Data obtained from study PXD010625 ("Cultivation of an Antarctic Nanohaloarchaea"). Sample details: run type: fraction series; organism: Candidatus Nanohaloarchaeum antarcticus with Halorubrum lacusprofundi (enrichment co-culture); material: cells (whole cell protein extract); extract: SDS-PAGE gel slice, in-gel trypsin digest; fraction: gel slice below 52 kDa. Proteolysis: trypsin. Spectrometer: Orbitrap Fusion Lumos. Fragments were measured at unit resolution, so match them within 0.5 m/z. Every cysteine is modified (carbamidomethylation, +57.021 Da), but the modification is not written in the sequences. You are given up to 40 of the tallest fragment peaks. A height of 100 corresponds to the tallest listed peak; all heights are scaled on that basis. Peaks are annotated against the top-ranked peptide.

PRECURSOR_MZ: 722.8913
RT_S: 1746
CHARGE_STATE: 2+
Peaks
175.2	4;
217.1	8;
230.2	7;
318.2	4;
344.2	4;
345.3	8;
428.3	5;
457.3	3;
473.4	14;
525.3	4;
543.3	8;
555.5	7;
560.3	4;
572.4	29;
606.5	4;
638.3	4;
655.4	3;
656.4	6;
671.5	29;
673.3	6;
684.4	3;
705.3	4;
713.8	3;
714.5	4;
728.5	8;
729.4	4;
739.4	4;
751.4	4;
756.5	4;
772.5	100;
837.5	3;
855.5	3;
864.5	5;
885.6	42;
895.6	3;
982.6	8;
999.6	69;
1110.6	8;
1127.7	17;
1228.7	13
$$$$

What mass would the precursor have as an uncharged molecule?
Subtract 1.00728 from the m/z and multiply the result by 2: 1443.768 Da.

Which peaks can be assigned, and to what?
y(1) at 175.2; b(2) at 217.1; b(3) at 318.2; y(3) at 345.3; b(4)-H2O at 428.3; y(4) at 473.4; b(5)-NH3 at 543.3; b(5) at 560.3; y(5) at 572.4; b(6)-H2O at 655.4; b(6)-NH3 at 656.4; y(6) at 671.5; b(6) at 673.3; b(7)-H2O at 756.5; y(7) at 772.5; b(8)-H2O at 855.5; y(8) at 885.6; y(9)-NH3 at 982.6; y(9) at 999.6; y(10)-NH3 at 1110.6; y(10) at 1127.7; y(11) at 1228.7

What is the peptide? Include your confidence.
SETQNLTVVQAVR
Reliability: confident, 99%